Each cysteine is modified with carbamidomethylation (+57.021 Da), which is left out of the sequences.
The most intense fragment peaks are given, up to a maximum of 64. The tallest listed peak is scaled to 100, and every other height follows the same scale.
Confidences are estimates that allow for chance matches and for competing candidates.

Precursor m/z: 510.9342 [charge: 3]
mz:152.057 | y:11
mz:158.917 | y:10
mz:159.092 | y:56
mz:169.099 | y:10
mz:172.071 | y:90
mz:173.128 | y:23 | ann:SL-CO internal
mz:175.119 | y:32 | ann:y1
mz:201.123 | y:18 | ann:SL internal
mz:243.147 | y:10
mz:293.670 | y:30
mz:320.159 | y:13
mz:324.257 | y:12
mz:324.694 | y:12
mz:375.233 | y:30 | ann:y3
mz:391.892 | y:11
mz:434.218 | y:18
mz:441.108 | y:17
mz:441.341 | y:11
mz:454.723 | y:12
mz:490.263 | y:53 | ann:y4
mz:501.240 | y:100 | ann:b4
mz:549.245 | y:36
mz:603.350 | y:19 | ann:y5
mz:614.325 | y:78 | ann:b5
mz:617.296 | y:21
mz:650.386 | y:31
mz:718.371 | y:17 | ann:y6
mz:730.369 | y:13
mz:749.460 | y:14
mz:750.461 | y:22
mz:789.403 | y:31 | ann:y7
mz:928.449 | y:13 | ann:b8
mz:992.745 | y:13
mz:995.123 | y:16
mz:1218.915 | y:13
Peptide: TRNELQADIDSLR
Assignment confidence: confident
Monoisotopic mass: 1529.7798 Da
Explained intensity: 45%
From protein: Transmembrane protein (CELE_W05F2.3, Q9TYT8)
Residues: 119-131

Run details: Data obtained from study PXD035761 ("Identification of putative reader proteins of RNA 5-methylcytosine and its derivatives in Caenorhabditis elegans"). The sample analysed here came from Caenorhabditis elegans. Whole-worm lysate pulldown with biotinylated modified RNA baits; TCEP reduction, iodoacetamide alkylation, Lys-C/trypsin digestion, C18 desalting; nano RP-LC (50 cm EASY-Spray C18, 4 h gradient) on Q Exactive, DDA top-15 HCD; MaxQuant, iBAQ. Proteolysis was carried out with trypsin. Instrument = Q Exactive. Processing: isotope clusters collapsed and converted to charge 1; other peaks left as measured.